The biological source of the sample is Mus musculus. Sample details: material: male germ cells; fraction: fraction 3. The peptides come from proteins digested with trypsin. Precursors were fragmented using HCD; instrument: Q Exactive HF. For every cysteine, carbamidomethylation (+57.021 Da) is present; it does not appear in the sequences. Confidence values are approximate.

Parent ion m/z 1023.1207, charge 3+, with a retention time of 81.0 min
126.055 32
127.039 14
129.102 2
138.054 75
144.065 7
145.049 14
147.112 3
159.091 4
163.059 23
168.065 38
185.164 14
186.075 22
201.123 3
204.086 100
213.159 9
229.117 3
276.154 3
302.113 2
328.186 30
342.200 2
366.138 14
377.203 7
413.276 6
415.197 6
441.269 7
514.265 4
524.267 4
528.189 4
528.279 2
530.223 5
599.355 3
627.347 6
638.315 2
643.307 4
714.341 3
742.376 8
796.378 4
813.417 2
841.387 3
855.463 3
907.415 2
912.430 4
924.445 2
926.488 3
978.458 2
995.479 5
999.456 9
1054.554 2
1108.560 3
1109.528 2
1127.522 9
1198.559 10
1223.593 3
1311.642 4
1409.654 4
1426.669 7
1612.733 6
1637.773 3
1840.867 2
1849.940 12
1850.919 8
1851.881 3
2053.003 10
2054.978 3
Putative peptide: VIDLWDLAQSAN[Glycan:HexNAc2Hex5]FTEK at M+1 (prob. 90%)
Elemental formula: C130H204N22O62
Monoisotopic mass: 3065.3486 Da
Source protein: Alpha-2-macroglobulin receptor-associated protein (Lrpap1, P55302)
Organism: Mus musculus
Observed mass: 3066.340 Da (M+1 peak)
Stretches of unproven order: V1-I2, S10-A11
Explained peaks:
  204.09 oxonium HexNAc
  138.05 oxonium HexNAc fragment
  168.07 oxonium HexNAc-2H2O
  328.19 b3
  186.08 oxonium HexNAc-H2O
  185.16 a2
  366.14 oxonium HexHexNAc
  1849.94 Y0
  2053.00 Y1
  213.16 b2
  742.38 b6
  144.07 oxonium HexNAc fragment
  377.20 y3
  441.27 b4
  413.28 a4
  415.20 int. DLW
  627.35 b5
  995.48 y9
  530.22 int. DLWD
  159.09 immonium W
  1409.65 y12
  796.38 y7
  528.19 oxonium Hex2HexNAc
  524.27 y4
  926.49 b8
  147.11 y1
  1223.59 y11
  599.36 a5
  229.12 int. ID
  201.12 int. ID-CO
  855.46 b7
  276.15 y2
  1108.56 y10
  1637.77 y14
  907.42 y8-NH3
  924.45 y8
  528.28 int. IDLW
  638.32 y5
  1054.55 b9
  978.46 y9-NH3
  302.11 int. WD
  342.20 int. IDL
  129.10 y1-H2O